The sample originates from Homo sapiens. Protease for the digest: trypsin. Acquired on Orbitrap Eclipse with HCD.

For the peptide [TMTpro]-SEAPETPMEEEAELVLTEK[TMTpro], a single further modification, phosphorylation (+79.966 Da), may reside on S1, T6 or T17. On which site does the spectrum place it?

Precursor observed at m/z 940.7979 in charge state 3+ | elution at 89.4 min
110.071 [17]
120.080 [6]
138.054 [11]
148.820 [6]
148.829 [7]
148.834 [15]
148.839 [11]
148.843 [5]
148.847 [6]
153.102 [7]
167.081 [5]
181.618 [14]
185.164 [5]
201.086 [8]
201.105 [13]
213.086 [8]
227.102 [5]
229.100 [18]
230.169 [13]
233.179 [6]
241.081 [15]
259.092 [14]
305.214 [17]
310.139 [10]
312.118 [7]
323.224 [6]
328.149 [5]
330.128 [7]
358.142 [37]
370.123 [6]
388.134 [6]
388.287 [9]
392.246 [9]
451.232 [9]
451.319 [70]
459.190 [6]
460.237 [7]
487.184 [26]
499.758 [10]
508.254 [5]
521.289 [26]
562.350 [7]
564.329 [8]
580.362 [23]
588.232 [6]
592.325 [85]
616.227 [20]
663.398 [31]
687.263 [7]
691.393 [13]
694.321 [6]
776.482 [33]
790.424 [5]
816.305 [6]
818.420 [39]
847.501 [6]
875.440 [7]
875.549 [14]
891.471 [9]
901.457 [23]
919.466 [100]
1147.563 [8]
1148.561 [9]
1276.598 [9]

The site is T17, and the peptide is written [TMTpro]-SEAPETPMEEEAELVLT[Phospho]EK[TMTpro]. Localization to T17 is in line with b6 at 919.466, b8 at 1147.563 and b9 at 1276.598; localization to T6 is not. For b3 at 592.325, b5 at 818.420 and b6 at 919.466, T17 gives a match and placement on S1 gives none.

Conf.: almost certain, 99%
Assignments: {"y1": 451.319, "y2": 580.362, "b1": 392.246, "b2": 521.289, "b3": 592.325, "b5": 818.420, "b6": 919.466, "b8": 1147.563, "b9": 1276.598, "y2-H2O": 562.350, "y3-H3PO4": 663.398, "y4-H3PO4": 776.482, "y5-H3PO4": 875.549, "b6-H2O": 901.457, "a3": 564.329, "a5": 790.424, "a6": 891.471, "int(EA)": 201.086, "int(PM-CO)": 201.105, "int(PE)": 227.102, "int(PM)": 229.100, "int(EE-H2O)": 241.081, "int(EE)": 259.092, "int(PET-H2O)": 310.139, "int(EEA-H2O)": 312.118, "int(PET)": 328.149, "int(EEA)": 330.128, "int(PME)": 358.142, "int(EEE-H2O)": 370.123, "int(EEE)": 388.134, "int(ETPM)": 459.190, "int(PMEE)": 487.184, "int(PMEEE)": 616.227, "int(PMEEEA)": 687.263, "tag ion": 305.214, "b8 isotope": 1148.561}